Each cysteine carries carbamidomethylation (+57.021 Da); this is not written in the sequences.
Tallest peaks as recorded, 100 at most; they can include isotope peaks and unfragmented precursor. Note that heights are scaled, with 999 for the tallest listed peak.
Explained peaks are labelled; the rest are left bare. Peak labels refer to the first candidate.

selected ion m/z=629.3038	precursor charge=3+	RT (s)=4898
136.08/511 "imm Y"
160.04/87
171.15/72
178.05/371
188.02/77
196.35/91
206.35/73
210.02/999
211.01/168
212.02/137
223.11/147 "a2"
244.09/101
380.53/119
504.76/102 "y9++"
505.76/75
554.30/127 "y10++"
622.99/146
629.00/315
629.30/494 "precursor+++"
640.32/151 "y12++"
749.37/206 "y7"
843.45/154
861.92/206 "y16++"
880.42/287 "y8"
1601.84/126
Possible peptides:
  YSDQLGDVKMESTAVSR (probable, 90%)
Chemical formula: C78H128N22O30S; Monoisotopic mass: 1884.8887 Da; Precursor mass error: +0.4 ppm; Share of listed intensity explained: 42%; Bonds covered: 6 of 16; Neutral mass: 1884.890 Da; Order not shown by the fragments: S2-L5, G6-D7, E11-R17

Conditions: Organisms in this study: Leishmania tarentolae and Trypanosoma cruzi cruzi. Digestion was done with trypsin. These spectra were measured on Q Exactive.